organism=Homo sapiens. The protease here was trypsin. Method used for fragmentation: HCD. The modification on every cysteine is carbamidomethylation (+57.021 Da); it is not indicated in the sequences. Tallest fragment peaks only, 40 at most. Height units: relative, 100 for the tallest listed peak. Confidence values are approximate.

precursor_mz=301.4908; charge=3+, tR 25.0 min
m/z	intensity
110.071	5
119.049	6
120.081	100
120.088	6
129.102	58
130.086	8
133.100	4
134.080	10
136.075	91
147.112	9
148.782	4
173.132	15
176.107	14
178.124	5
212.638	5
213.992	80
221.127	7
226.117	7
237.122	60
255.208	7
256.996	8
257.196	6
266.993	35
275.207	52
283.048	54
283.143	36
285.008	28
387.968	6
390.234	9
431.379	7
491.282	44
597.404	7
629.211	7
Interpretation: TYFTDKK [tentative] / YFTTN(deam)KK [doubtful]
Different peptides fit this precursor.
Interpreted peaks for the leading candidate: 147.112 y1; 275.207 y2; 390.234 y3; 491.282 y4; 129.102 y1-H2O; 130.086 y1-NH3; 257.196 y2-H2O; 237.122 a2; 120.081 Imm-F; 136.075 Imm-Y